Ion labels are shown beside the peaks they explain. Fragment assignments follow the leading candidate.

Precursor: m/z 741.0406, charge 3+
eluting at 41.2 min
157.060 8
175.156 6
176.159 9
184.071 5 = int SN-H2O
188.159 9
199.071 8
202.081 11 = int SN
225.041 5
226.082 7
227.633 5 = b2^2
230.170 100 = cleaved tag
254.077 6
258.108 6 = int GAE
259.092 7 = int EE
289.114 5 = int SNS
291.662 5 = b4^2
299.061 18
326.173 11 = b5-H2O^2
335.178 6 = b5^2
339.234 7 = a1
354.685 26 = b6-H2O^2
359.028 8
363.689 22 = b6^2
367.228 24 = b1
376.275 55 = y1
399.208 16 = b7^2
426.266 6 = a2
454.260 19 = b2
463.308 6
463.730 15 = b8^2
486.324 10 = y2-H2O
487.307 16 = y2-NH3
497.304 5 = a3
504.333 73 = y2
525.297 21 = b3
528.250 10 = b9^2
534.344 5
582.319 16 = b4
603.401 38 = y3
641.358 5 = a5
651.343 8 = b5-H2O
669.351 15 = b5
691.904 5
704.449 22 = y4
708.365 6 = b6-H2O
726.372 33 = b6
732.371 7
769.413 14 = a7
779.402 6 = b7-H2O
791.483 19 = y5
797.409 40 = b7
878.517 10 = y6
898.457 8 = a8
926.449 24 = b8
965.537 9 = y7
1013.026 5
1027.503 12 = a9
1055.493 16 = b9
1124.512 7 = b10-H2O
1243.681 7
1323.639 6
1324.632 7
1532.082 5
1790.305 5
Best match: [TMT6plex]-HSAGSGAEESNSSSTVQK[TMT6plex], very high, 99%
PTMs: a TMT 6/10/11-plex tag on the N-terminus and a TMT 6/10/11-plex tag on K18
Elemental formula: C84[13C]8H151N25[15N]2O36
Monoisotopic mass: 2220.1024 Da
Matched intensity: 85%
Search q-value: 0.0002
Observed mass: 2220.100 Da
Order taken from the database: S10-N11

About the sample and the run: In terms of species, the sample is from Homo sapiens. Sample details: strain: KKU-213; material: biliary tract cancer cells; extract: whole proteome. For digestion, trypsin was used. Instrument: Q Exactive.